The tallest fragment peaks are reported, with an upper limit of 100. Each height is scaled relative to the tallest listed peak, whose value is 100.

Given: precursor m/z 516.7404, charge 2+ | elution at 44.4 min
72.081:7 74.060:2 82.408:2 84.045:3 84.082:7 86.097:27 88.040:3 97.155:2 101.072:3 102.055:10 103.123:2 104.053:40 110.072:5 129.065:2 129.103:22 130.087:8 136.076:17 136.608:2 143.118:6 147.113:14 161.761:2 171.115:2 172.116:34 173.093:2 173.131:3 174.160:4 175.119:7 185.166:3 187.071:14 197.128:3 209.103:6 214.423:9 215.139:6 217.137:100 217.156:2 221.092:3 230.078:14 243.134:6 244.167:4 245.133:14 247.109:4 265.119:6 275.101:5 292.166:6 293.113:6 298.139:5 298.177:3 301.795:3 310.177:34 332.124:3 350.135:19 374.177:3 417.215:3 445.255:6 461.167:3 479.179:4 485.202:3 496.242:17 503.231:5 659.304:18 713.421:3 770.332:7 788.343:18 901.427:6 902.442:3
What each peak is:
- 147.113: y(1)+ +K
- 310.177: y(2)+ +Y
- 496.242: y(4)+ +GE
- 659.304: y(5)+ +Y
- 788.343: y(6)+ +E
- 901.427: y(7)+ +L
- 245.133: b(2)+ +ML
- 374.177: b(3)+ +E
- 129.103: y(1)-H2O+
- 130.087: y(1)-NH3+
- 292.166: y(2)-H2O+
- 770.332: y(6)-H2O+
- 217.137: a(2)+
- 187.071: internal-GE
- 215.139: internal-LE-CO
- 221.092: internal-YG
- 243.134: internal-LE
- 265.119: internal-EY-CO
- 275.101: internal-EY-H2O
- 293.113: internal-EY
- 332.124: internal-EYG-H2O
- 350.135: internal-EYG
- 479.179: internal-EYGE
- 84.045: immonium E-H2O
- 84.082: immonium K-NH3
- 86.097: immonium L/I
- 102.055: immonium E
- 104.053: immonium M
- 136.076: immonium Y
Putative IDs:
1. MLEYGEYK | 0.99
Chemical formula: C47H69N9O15S
Precursor mass error: +2.8 ppm
Measured neutral mass: 1031.466 Da
Residues whose order the peaks leave open: G5-E6

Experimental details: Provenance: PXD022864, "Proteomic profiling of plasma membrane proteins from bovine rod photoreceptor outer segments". Species in the dataset: Bos taurus and Mus musculus. Sample details: material: retina serial section; section number: 6. The proteins underwent trypsin digestion. Fragmentation by HCD; spectra measured on Q Exactive HF.